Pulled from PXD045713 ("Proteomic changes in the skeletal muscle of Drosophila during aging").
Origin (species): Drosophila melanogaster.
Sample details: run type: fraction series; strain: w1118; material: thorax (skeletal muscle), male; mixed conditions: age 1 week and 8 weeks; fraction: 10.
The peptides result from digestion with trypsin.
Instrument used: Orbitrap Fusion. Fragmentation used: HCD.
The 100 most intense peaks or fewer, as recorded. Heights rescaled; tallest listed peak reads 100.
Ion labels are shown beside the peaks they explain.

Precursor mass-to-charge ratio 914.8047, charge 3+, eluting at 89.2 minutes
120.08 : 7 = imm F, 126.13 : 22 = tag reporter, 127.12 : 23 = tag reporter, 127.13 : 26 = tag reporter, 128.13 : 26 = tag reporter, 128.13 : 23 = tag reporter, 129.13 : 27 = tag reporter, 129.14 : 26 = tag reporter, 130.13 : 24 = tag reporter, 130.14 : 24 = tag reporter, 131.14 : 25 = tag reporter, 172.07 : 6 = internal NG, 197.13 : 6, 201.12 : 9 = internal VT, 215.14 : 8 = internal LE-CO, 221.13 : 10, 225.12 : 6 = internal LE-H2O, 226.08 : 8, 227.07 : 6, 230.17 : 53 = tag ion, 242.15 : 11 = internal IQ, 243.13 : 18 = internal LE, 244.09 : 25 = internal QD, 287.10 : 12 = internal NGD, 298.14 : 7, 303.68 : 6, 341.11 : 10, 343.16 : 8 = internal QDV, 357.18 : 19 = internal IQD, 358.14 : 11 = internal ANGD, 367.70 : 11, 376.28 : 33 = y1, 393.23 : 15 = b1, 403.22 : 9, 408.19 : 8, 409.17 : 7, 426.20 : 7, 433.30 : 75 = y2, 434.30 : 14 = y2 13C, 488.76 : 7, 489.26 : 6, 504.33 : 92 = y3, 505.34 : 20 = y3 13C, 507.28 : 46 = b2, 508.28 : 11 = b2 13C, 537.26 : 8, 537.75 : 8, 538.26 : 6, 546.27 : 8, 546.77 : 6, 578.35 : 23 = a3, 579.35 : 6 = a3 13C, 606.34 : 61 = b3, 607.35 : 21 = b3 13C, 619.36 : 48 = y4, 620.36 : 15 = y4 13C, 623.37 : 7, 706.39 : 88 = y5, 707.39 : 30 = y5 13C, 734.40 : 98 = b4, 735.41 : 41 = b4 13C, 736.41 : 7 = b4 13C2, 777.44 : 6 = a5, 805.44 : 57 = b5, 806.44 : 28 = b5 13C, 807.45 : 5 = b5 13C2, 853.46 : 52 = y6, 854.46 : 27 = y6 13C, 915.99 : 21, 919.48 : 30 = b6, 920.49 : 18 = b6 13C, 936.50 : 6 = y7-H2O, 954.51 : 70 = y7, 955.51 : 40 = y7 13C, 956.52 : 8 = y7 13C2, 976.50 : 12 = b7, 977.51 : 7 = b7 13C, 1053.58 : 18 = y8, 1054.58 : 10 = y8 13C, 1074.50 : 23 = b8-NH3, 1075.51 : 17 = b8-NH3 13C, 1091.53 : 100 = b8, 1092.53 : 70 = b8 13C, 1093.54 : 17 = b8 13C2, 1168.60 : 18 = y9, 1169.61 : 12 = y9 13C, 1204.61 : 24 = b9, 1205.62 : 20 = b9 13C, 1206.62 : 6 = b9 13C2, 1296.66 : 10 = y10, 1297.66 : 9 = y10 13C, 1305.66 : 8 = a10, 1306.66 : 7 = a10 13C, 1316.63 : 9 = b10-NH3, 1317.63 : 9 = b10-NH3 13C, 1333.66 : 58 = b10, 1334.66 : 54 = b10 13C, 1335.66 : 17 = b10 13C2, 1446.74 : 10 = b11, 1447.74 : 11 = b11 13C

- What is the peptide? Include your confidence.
  [TMT6plex]-YNVQANGDLEIQDVTFSDAGK[TMT6plex] (99%)

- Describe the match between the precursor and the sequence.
  The calculated m/z is 914.8044, so the error is +0.3 ppm.

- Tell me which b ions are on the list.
  b1, b2, b3, b4, b5, b6, b7, b8, b9, b10 and b11.

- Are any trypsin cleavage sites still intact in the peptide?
  No, none.